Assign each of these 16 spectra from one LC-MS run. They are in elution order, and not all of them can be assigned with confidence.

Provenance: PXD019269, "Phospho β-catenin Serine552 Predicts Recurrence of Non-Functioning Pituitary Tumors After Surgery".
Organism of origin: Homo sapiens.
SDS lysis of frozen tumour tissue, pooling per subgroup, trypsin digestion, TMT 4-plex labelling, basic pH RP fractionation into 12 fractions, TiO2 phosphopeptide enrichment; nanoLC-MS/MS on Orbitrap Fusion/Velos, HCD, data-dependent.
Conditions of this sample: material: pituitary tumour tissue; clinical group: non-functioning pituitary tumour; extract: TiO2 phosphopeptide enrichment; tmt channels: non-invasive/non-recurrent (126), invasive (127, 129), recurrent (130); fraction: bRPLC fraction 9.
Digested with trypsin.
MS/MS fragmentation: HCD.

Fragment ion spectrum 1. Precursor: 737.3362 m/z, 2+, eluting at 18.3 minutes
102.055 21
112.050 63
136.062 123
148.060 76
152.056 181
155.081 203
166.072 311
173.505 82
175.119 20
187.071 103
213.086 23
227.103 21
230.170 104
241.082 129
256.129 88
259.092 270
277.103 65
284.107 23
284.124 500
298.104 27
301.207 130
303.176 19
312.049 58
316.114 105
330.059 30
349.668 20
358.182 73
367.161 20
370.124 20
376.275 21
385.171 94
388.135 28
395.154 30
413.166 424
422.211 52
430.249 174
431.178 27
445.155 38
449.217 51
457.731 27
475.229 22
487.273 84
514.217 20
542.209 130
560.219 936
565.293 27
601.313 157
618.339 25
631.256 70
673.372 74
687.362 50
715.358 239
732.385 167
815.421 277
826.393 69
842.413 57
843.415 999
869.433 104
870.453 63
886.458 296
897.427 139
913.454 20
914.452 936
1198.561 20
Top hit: (+229.16)-AEGNNQAPGEEE
Estimated confidence: almost certain, 99%
Alternatives: -
Bond coverage: 9 of 11
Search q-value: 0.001
Order not shown by the fragments: P8-E10
What each peak is: 102.06 Imm-E; 148.06 y1; 155.08 PG internal; 187.07 EG internal; 230.17 cleaved tag; 259.09 y2-H2O; 277.10 y2; 284.12 PGE internal; 298.10 GEE-H2O internal; 301.21 b1; 316.11 GEE internal; 388.14 y3-H2O; 413.17 PGEE internal; 430.25 b2; 445.16 y4-H2O; 487.27 b3; 542.21 y5-H2O; 560.22 y5; 601.31 b4; 631.26 y6; 687.36 a5; 715.36 b5; 815.42 a6; 826.39 b6-NH3; 843.42 b6; 886.46 a7; 897.43 b7-NH3; 914.45 b7

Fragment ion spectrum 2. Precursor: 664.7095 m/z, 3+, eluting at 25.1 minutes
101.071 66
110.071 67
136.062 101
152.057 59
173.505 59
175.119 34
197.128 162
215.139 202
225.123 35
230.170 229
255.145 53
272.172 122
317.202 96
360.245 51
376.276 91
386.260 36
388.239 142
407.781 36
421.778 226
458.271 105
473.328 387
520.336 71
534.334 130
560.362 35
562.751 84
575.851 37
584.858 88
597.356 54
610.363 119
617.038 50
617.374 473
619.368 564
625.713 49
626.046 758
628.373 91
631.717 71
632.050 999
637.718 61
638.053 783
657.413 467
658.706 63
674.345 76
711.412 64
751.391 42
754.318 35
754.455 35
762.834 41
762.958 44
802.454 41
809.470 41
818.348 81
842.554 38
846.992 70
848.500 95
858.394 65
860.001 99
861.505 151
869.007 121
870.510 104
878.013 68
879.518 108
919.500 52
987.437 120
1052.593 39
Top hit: (+229.16)-SAPK(+229.16)PQTS(+79.97)PSPK(+229.16)
Estimated confidence: highly likely, 90%
Alternatives: (+229.16)-SAPK(+229.16)PQT(+79.97)SPSPK(+229.16) (less likely, 5%)
Positional isomers that this scan does not fully resolve.
Bond coverage: 9 of 11
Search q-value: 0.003
Order not shown by the fragments: P3-K4, P5-Q6
What each peak is, taking the likeliest candidate: 101.07 Imm-Q; 230.17 cleaved tag; 272.17 y3-NH3^2+; 317.20 b1; 360.25 a2; 376.28 y1; 388.24 b2; 421.78 b4^2+; 473.33 y2; 534.33 b6^2+; 560.36 y3; 575.85 b7-H2O^2+; 584.86 b7^2+; 619.37 b8-H3PO4^2+; 632.05 p-H3PO4^3+; 657.41 y4; 658.71 p-H2O^3+; 711.41 b10-H3PO4^2+; 751.39 b10-H2O^2+; 842.55 b4; 1052.59 y8-H3PO4

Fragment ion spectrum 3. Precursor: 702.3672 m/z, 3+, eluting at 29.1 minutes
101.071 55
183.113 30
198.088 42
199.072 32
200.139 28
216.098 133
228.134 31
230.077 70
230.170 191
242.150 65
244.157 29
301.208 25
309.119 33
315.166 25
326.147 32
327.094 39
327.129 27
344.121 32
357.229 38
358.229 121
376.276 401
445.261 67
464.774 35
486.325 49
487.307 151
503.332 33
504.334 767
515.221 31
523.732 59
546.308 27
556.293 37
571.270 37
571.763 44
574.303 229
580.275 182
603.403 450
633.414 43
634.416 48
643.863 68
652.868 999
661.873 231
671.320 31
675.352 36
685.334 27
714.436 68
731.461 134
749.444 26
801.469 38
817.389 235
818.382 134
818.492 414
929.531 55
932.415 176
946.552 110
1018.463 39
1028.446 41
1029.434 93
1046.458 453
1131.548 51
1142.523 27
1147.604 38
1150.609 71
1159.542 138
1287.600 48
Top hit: (+229.16)-QSEENN(+0.98)NLQSQVQK(+229.16)
Estimated confidence: more likely than not, 65%
Alternatives: (+229.16)-QSEEN(+0.98)NNLQSQVQK(+229.16) (less likely, 30%)
Positional isomers that this scan does not fully resolve.
What each peak is, taking the likeliest candidate: 101.07 Imm-Q; 198.09 QS-H2O internal; 200.14 NL-CO internal; 216.10 QS internal; 228.13 NL internal; 230.08 NN(+0.98) internal; 230.17 cleaved tag; 242.15 LQ internal; 244.16 y2-NH3^2+; 315.17 SQV internal; 344.12 NN(+0.98)N internal; 358.23 b1; 376.28 y1; 445.26 b2; 464.77 y6-H2O^2+; 486.33 y2-H2O; 487.31 y2-NH3; 504.33 y2; 546.31 a3; 556.29 b3-H2O; 574.30 b3; 603.40 y3; 685.33 b4-H2O; 714.44 y4-NH3; 731.46 y4; 801.47 y5-NH3; 817.39 b5; 818.49 y5; 929.53 y6-NH3; 932.42 b6; 946.55 y6; 1018.46 a7; 1028.45 b7-H2O; 1029.43 b7-NH3; 1046.46 b7; 1131.55 a8; 1142.52 b8-NH3; 1159.54 b8; 1287.60 b9

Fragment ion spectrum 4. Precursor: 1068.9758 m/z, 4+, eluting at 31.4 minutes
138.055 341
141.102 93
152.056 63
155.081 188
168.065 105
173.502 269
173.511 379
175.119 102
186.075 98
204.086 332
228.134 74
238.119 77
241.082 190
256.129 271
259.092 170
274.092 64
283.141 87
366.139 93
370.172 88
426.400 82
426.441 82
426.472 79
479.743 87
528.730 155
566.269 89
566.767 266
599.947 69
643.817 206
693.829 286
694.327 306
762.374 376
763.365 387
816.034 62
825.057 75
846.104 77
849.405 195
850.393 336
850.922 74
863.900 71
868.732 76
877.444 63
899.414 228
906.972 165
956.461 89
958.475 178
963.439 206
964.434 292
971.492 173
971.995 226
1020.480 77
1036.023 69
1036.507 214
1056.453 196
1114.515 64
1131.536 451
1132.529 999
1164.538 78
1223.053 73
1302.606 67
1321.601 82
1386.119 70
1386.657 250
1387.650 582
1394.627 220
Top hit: (+229.16)-TRGS(+79.97)ETDGRDQTIALEEC(+57.02)NQEGEPGTPANSPSSTSQR via the M+1 peak
Estimated confidence: less likely, 35%
Alternatives: (+229.16)-T(+79.97)RGSETDGRDQTIALEEC(+57.02)NQEGEPGTPANSPSSTSQR via the M+1 peak (less likely, 20%); (+229.16)-T(+79.97)RGSETDGRDQTIALEEC(+57.02)N(+0.98)QEGEPGTPANSPSSTSQR (less likely, 15%); (+229.16)-T(+79.97)RGSETDGRDQTIALEEC(+57.02)NQEGEPGTPAN(+0.98)SPSSTSQR (less likely, 15%)
What each peak is, taking the likeliest candidate: 175.12 y1; 238.12 PGT-H2O internal; 256.13 PGT internal; 283.14 PAN internal; 370.17 PANS internal; 479.74 b7-H3PO4^2+; 528.73 b7^2+; 566.27 y11^2+; 566.77 y11^2+ iso1; 599.95 b14^3+; 643.82 b10-H3PO4^2+; 693.83 y14^2+; 694.33 y14^2+ iso1; 762.37 y7; 849.41 y8; 863.90 b13^2+; 899.41 b14^2+; 906.97 b15-H3PO4^2+; 958.48 b7-H3PO4; 963.44 y9; 964.43 y9 iso1; 971.49 b16-H3PO4^2+; 972.00 b16-H3PO4^2+ iso1; 1020.48 b16^2+; 1036.02 b17-H3PO4^2+; 1056.45 b7; 1114.52 y11-NH3; 1131.54 y11; 1386.66 y14; 1387.65 y14 iso1; 1394.63 b23-H3PO4^2+

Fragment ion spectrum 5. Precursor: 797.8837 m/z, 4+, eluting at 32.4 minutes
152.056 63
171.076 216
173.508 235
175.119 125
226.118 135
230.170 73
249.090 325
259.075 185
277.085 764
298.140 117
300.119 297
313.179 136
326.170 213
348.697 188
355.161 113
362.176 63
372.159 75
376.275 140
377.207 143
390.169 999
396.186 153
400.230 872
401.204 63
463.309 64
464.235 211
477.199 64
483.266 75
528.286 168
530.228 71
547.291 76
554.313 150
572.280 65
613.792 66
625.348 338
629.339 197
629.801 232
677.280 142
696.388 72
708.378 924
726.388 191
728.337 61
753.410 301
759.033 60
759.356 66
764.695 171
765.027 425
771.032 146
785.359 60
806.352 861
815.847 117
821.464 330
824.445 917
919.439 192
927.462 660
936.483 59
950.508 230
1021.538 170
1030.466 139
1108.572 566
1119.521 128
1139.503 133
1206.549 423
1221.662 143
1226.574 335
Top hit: (+229.16)-GPP(+15.99)GAAGAP(+15.99)GPQGFQGPAGEP(+15.99)GEP(+15.99)GQTGPAGAR
Estimated confidence: less likely, 30%
Alternatives: -
What each peak is: 175.12 y1; 226.12 GPA internal; 230.17 cleaved tag; 300.12 GEP(+15.99) internal; 355.16 PAGE internal; 396.19 P(+15.99)GPQ internal; 464.24 y10^2+; 528.29 y6; 554.31 b4; 613.79 y13^2+; 625.35 b5; 629.34 y7; 696.39 b6; 753.41 b7; 824.45 b8; 927.46 y10; 1226.57 y13

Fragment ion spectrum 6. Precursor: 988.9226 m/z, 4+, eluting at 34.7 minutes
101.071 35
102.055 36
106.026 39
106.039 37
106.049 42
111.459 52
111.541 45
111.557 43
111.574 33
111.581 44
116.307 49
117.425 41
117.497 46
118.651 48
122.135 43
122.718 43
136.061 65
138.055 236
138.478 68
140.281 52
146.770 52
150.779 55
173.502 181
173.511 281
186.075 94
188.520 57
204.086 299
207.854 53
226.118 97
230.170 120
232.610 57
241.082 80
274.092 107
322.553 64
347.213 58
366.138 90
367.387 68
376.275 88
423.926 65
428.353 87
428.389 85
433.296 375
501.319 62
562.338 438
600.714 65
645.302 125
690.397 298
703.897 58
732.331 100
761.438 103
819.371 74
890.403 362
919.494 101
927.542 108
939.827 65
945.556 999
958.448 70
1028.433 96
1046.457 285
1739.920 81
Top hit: (+229.16)-EGGGDSSASS(+79.97)PTEEEQEQGEIGAC(+57.02)SDEGTAQEGK(+229.16) via the M+1 peak
Estimated confidence: more likely than not, 65%
Alternatives: (+229.16)-EGGGDSSAS(+79.97)SPTEEEQEQGEIGAC(+57.02)SDEGTAQEGK(+229.16) via the M+1 peak (less likely, 20%)
Positional isomers that this scan does not fully resolve.
What each peak is, taking the likeliest candidate: 101.07 Imm-Q; 102.06 Imm-E; 230.17 cleaved tag; 376.28 y1; 433.30 y2; 562.34 y3; 645.30 b5; 690.40 y4; 732.33 b6; 761.44 y5; 819.37 b7; 890.40 b8; 919.49 y7; 1046.46 b10-H3PO4

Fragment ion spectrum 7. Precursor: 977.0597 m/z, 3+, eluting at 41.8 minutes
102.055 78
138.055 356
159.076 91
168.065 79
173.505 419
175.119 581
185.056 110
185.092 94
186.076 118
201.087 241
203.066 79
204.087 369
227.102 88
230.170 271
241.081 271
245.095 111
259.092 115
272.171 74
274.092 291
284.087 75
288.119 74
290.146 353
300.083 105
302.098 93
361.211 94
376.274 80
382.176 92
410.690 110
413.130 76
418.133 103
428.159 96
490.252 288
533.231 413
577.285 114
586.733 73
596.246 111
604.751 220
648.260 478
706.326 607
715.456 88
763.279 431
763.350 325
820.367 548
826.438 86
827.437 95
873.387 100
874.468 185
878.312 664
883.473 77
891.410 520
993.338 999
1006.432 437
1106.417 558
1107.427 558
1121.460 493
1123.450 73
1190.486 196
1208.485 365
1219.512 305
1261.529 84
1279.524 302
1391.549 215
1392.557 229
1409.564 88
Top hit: (+229.16)-MESEGGADDSAEEGDLLDDDDNEDR via the M+1 peak
Estimated confidence: almost certain, 99%
Alternatives: -
Bond coverage: 21 of 24
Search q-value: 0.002
Order not shown by the fragments: G14-D15, N22-E23
What each peak is: 102.06 Imm-E; 159.08 SA internal; 175.12 y1; 185.06 DS-H2O internal; 201.09 AE internal; 203.07 DS internal; 230.17 cleaved tag; 241.08 EE-H2O internal; 259.09 EE internal; 288.12 SAE internal; 290.15 y2; 302.10 ADD internal; 361.21 b1; 490.25 b2; 533.23 y4; 577.29 b3; 648.26 y5; 706.33 b4; 763.28 y6; 763.35 b5; 820.37 b6; 873.39 b7-H2O; 878.31 y7; 891.41 b7; 993.34 y8; 1006.43 b8; 1106.42 y9; 1107.43 y9 iso1; 1121.46 b9; 1190.49 b10-H2O; 1208.49 b10; 1219.51 y10; 1261.53 b11-H2O; 1279.52 b11; 1391.55 y12; 1392.56 y12 iso1

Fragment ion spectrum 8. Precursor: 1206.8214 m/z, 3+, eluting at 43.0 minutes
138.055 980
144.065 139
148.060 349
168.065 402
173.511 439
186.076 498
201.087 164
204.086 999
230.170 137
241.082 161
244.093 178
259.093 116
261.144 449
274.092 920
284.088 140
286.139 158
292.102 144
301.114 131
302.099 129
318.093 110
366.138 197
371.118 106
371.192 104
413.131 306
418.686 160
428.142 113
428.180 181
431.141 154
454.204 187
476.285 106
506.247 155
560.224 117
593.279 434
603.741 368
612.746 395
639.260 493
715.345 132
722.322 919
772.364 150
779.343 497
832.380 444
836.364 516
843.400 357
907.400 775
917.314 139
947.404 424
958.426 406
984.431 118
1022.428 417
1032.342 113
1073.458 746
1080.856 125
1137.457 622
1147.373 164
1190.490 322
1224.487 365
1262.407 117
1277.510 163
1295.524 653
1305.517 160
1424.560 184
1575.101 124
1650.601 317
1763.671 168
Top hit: (+229.16)-SYGMYEDYEN(+0.98)EQYGEYEGDEEEDMGK(+229.16)
Estimated confidence: about even, 45%
Alternatives: (+229.16)-GAEDDDSDSTSDTNNSDSNGNGNNGNDDNDK(+229.16) (less likely, 15%); (+229.16)-SYGMYEDYENEQ(+0.98)YGEYEGDEEEDMGK(+229.16) (less likely, 10%)
What each peak is, taking the likeliest candidate: 230.17 cleaved tag

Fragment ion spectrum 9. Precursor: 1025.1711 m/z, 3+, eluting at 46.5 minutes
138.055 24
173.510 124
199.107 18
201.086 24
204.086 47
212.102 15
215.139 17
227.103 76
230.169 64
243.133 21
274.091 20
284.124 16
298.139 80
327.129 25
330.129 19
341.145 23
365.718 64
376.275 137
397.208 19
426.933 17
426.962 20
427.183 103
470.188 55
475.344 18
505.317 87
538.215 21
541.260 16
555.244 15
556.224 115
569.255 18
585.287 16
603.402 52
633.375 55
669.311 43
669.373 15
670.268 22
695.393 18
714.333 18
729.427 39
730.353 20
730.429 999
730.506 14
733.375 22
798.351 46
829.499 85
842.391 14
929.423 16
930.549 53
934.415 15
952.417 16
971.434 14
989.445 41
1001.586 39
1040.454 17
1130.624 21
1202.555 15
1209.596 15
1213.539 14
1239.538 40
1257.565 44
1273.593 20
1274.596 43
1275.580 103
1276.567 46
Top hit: IGTETTEGAESAQPEAEELEATVPQEK(+229.16)
Estimated confidence: highly likely, 90%
Alternatives: -
Bond coverage: 10 of 26
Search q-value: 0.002
Order not shown by the fragments: I1-E10, S11-Q13, P14-L19
What each peak is: 199.11 PE-CO internal; 201.09 AE internal; 215.14 EL-CO internal; 227.10 PE internal; 230.17 cleaved tag; 243.13 EL internal; 298.14 PEA internal; 330.13 EAE internal; 365.72 y4^2+; 376.28 y1; 427.18 PEAE internal; 505.32 y2; 556.22 PEAEE internal; 585.29 b6-H2O; 633.38 y3; 669.31 PEAEEL internal; 714.33 b7-H2O; 730.43 y4; 829.50 y5; 842.39 b9-H2O; 930.55 y6; 971.43 b10-H2O; 989.45 b10; 1001.59 y7; 1130.62 y8; 1257.57 b13-H2O; 1275.58 b13

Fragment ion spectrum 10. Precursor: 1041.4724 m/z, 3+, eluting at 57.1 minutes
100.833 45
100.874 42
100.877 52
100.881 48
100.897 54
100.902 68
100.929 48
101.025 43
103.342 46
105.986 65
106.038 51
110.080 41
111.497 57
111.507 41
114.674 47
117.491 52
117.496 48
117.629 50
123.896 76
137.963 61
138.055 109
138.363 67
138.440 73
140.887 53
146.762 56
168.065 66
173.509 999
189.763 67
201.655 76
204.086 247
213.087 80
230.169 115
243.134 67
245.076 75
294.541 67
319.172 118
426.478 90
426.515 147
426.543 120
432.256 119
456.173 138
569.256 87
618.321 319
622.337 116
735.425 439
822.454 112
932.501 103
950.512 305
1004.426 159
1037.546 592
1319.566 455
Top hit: (+229.16)-GYTALSQSPDENLVSLDS(+79.97)DSDGELGSR via the M+1 peak
Estimated confidence: about even, 50%
Alternatives: (+229.16)-GYTALSQSPDENLVSLDSDS(+79.97)DGELGSR via the M+1 peak (about even, 40%)
Positional isomers that this scan does not fully resolve.
What each peak is, taking the likeliest candidate: 213.09 PD internal; 230.17 cleaved tag; 243.13 EL internal; 245.08 DE internal; 319.17 y3; 432.26 y4; 456.17 PDEN internal; 569.26 PDENL internal; 618.32 y6; 622.34 b4; 735.43 b5; 822.45 b6; 932.50 b7-H2O; 950.51 b7; 1004.43 y10-H3PO4; 1037.55 b8; 1319.57 y13-H3PO4

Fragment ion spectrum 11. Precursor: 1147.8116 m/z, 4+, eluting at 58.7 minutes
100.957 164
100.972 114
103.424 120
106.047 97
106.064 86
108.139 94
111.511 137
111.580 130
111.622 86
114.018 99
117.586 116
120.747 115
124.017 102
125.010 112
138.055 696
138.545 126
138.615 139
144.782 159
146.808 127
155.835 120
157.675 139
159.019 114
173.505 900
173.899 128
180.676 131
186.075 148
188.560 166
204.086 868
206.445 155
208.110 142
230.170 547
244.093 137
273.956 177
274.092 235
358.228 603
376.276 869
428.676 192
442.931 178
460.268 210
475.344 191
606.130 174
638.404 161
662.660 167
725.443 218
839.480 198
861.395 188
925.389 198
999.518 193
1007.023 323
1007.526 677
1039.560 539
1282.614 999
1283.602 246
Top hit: (+229.16)-QPPGSEEAAGEPVQN(+0.98)GAPEEEQLPPESSYSLLAENSYVK(+229.16) via the M+1 peak
Estimated confidence: about even, 55%
Alternatives: -
What each peak is: 230.17 cleaved tag; 244.09 N(+0.98)GA internal; 358.23 b1; 376.28 y1; 475.34 y2; 638.40 y3; 725.44 y4; 839.48 y5; 1007.02 y16^2+; 1007.53 y16^2+ iso1; 1039.56 y7; 1282.61 b11

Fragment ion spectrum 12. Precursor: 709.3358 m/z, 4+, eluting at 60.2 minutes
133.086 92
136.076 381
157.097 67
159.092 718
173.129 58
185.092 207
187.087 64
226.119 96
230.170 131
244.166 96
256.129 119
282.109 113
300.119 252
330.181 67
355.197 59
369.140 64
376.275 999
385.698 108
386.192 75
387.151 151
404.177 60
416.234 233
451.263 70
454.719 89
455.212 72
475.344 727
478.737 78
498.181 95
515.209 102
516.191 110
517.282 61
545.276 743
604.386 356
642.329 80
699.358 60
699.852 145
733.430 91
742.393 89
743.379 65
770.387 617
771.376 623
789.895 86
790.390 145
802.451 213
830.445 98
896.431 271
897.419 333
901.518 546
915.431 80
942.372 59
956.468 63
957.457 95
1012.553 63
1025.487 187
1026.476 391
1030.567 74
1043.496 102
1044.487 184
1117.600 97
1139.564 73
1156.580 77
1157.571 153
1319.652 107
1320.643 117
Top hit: (+229.16)-ADEPQWSLYPSDSQ(+0.98)VS(+79.97)EEVK(+229.16) via the M+1 peak
Estimated confidence: highly likely, 90%
Alternatives: -
Bond coverage: 12 of 19
Order not shown by the fragments: A1-D2, P10-S16
What each peak is: 136.08 Imm-Y; 157.10 PS-CO internal; 159.09 Imm-W; 185.09 PS internal; 226.12 PQ internal; 230.17 cleaved tag; 282.11 PSD-H2O internal; 300.12 PSD internal; 376.28 y1; 387.15 PSDS internal; 416.23 b2; 451.26 y6-H3PO4^2+; 475.34 y2; 516.19 PSDSQ(+0.98) internal; 517.28 a3; 545.28 b3; 604.39 y3; 642.33 b4; 733.43 y4; 742.39 a5; 770.39 b5; 790.39 y12-H3PO4^2+; 802.45 y5-H3PO4; 901.52 y6-H3PO4; 956.47 b6; 1025.49 b7-H2O; 1026.48 b7-NH3; 1030.57 y7-H3PO4; 1043.50 b7; 1117.60 y8-H3PO4; 1139.56 b8-NH3; 1156.58 b8; 1319.65 b9

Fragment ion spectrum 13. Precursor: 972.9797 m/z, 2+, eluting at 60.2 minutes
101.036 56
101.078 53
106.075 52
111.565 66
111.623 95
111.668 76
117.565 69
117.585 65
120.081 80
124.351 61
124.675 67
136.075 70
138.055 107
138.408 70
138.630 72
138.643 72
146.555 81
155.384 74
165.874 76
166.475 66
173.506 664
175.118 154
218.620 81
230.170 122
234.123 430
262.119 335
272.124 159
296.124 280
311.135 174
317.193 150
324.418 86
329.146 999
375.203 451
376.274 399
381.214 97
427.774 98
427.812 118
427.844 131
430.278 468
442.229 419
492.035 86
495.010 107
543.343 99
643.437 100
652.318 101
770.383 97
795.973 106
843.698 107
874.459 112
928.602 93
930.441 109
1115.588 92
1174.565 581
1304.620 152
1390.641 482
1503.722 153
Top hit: no reliable match

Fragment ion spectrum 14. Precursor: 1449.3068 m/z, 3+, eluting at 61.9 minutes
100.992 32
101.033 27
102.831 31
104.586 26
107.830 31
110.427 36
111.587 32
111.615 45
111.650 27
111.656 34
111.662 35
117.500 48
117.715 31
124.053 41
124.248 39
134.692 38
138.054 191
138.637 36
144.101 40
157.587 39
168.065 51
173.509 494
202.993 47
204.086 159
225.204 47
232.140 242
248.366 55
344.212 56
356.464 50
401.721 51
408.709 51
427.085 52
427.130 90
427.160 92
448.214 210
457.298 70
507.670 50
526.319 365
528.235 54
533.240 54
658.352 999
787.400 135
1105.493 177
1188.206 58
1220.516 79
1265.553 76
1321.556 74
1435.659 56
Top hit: (+229.16)-NLS(+79.97)PSQEEAGLEDGVSGEISDTELEQTDSC(+57.02)AEPLSEGR via the M+1 peak
Estimated confidence: highly likely, 90%
Alternatives: -
Bond coverage: 11 of 37
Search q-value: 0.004
Order not shown by the fragments: S3-A9, G10-L11, E12-Q26, S29-A31, P33-L34, S35-E36, G37-R38
What each peak is: 232.14 y2; 344.21 b1; 448.21 y4; 457.30 b2; 526.32 b3-H3PO4; 658.35 y6; 787.40 y7; 1105.49 y10; 1220.52 y11; 1265.55 b9; 1321.56 y12; 1435.66 b11

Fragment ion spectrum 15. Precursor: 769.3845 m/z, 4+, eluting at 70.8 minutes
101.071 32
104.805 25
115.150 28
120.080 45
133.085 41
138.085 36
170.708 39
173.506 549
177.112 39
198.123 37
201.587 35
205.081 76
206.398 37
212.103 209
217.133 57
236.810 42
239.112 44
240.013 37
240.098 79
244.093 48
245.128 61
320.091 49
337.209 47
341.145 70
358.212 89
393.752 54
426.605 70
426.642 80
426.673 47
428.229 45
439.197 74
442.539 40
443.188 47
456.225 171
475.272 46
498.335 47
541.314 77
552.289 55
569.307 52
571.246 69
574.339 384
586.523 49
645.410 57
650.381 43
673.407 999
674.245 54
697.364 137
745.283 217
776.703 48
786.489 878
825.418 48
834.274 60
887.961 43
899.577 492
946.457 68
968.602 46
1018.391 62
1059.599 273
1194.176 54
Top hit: (+229.16)-GTSVVLIC(+57.02)PQDGM(+15.99)EAIPNPFIQQQDA via the M+1 peak
Estimated confidence: about even, 60%
Alternatives: (+229.16)-GTSVVLIC(+57.02)P(+15.99)QDGMEAIPNPFIQQQDA via the M+1 peak (less likely, 15%); (+229.16)-GTSVVLIC(+57.02)PQDGMEAIP(+15.99)NPFIQQQDA via the M+1 peak (less likely, 10%)
Positional isomers that this scan does not fully resolve.
What each peak is, taking the likeliest candidate: 101.07 Imm-Q; 120.08 Imm-F; 205.08 y2; 212.10 PN internal; 217.13 PF-CO internal; 244.09 QD internal; 245.13 PF internal; 320.09 DGM(+15.99) internal; 341.15 PQD internal; 358.21 PFI internal; 443.19 y4-H2O; 456.23 PNPF internal; 475.27 b3; 569.31 PNPFI internal; 571.25 y5-H2O; 574.34 b4; 645.41 a5; 673.41 b5; 674.25 PQDGM(+15.99)E internal; 697.36 PNPFIQ internal; 786.49 b6; 899.58 b7; 946.46 y8; 1059.60 b8

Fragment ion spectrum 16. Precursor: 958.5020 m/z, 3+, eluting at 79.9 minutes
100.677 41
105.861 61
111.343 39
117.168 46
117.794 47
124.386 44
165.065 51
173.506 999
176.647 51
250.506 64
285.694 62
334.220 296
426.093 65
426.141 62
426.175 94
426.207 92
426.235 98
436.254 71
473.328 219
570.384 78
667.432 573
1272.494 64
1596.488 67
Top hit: (+229.16)-MSLM(+15.99)EAQIDTNVEHMIVDPPK(+229.16) via the M+1 peak
Estimated confidence: less likely, 15%
Alternatives: (+229.16)-MSLMEAQIDTNVEHM(+15.99)IVDPPK(+229.16) via the M+1 peak (less likely, 10%); (+229.16)-M(+15.99)SLMEAQIDTNVEHMIVDPPK(+229.16) via the M+1 peak (less likely, 5%)
Positional isomers that this scan does not fully resolve.
What each peak is, taking the likeliest candidate: 285.69 y3^2+; 473.33 y2; 570.38 y3